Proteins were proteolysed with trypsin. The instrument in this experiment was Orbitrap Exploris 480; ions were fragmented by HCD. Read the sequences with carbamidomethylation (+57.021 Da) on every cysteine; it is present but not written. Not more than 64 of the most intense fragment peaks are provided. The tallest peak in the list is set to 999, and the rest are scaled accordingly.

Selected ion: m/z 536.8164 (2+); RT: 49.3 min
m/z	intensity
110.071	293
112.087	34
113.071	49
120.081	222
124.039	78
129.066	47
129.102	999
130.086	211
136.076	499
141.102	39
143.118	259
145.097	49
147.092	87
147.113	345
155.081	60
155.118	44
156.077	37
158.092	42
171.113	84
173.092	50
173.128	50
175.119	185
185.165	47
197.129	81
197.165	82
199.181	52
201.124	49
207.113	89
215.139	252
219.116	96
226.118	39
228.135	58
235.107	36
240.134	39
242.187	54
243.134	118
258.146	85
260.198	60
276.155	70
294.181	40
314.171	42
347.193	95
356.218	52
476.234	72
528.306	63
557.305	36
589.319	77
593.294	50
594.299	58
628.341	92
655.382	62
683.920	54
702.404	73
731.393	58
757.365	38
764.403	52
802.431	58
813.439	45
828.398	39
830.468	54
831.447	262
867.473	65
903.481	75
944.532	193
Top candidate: KLEILQ(deam)AEK (confident, 99%)
Elemental formula: C48H85N11O16 | Theoretical neutral mass: 1071.6176 Da | Precursor error: +0.6 ppm | Matched intensity: 40% | Bond coverage: 8 of 8 | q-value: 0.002 | Measured neutral mass: 1071.618 Da | Residues whose order the peaks leave open: none
What each peak is:
129.102: y1-18
130.086: y1-17
147.113: y1
242.187: b2
258.146: y2-18
276.155: y2
314.171: internal-LQ(deam)A
347.193: y3
356.218: internal-LEI
476.234: y4
528.306: p-17^2+
589.319: y5
702.404: y6
813.439: y7-18
831.447: y7
944.532: y8